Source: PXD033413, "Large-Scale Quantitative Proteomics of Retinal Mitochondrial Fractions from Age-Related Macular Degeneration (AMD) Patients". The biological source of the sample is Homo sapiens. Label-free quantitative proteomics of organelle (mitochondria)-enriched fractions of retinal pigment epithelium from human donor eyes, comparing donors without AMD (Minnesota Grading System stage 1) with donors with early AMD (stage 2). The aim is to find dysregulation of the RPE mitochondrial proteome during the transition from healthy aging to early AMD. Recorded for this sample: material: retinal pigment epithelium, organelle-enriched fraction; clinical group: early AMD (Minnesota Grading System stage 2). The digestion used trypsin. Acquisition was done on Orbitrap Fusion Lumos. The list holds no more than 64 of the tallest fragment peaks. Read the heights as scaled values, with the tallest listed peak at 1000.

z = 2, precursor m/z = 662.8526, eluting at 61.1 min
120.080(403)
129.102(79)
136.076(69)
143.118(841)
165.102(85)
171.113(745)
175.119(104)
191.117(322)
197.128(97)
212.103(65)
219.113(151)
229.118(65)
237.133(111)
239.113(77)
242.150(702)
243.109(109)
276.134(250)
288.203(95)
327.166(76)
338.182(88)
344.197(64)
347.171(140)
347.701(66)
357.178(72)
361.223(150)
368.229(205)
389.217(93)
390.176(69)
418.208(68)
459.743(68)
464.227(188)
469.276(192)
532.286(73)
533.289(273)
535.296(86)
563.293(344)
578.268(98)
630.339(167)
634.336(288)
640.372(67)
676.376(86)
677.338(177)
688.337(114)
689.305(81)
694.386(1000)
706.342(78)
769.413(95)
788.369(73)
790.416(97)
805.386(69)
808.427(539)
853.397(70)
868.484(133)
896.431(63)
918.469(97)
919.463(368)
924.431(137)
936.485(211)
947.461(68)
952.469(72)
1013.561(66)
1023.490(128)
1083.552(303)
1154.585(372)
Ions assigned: 368.229: y3, 469.276: y4, 694.386: y6, 347.701: y6++, 808.427: y7, 936.485: y8, 1083.552: y9, 1154.585: y10, 171.113: b2, 242.150: b3, 389.217: b4, 676.376: y6-H2O, 790.416: y7-H2O, 918.469: y8-H2O, 919.463: y8-NH3, 459.743: y8-H2O++, 143.118: a2, 361.223: a4, 191.117: int. AF-CO, 212.103: int. NP, 219.113: int. AF, 237.133: int. HV, 239.113: int. TH, 243.109: int. QN, 276.134: int. FQ, 327.166: int. PQT, 338.182: int. THV, 347.171: int. AFQ, 390.176: int. FQN, 464.227: int. PQTH, 563.293: int. PQTHV, 120.080: immonium F
Candidates, best first: {"AVAFQNPQTHVI": "secure"}
Modifications: none
Formula: C60H93N17O17
Calculated monoisotopic mass: 1323.6935 Da
Precursor error: -2.2 ppm
Intensity explained: 72%
Bond coverage: 7 of 11
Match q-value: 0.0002
Protein match: Cytochrome b-c1 complex subunit 2, mitochondrial (UQCRC2, P22695)
Organism: Homo sapiens
Order not fixed by the main ion series: A1-V2, P7-Q8, H10-I12